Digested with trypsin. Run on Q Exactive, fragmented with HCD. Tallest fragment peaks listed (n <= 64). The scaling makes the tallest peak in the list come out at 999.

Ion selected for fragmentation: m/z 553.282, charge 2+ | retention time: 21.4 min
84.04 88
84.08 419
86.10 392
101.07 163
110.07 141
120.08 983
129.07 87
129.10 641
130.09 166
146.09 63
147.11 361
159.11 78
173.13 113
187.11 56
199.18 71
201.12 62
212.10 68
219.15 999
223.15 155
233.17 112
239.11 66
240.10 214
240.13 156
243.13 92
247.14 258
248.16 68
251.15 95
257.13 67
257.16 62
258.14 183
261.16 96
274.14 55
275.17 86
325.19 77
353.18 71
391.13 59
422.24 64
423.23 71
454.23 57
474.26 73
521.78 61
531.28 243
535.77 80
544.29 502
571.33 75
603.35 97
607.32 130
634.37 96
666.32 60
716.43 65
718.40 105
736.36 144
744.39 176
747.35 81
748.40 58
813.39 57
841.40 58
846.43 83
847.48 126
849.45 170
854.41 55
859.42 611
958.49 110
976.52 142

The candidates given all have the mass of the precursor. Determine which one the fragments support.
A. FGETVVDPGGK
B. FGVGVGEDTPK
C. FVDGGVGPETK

Option C: FVDGGVGPETK. Matching b and y ions: 3 for A, 2 for B and 8 for C.

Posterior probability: 0.95
Peak identities: 147.11 -> y1; 248.16 -> y2; 474.26 -> y4; 531.28 -> y5; 744.39 -> y8; 859.42 -> y9; 958.49 -> y10; 247.14 -> b2; 129.10 -> y1-H2O; 130.09 -> y1-NH3; 841.40 -> y9-H2O; 219.15 -> a2; 84.04 -> imm. E-H2O; 84.08 -> imm. K-NH3; 120.08 -> imm. F
Likely also present: QQLENAFQK, charge 2, m/z 553.29; its peaks: 257.13 -> b2; 275.17 -> y2; 422.24 -> y3; 607.32 -> y5; 736.36 -> y6; 849.45 -> y7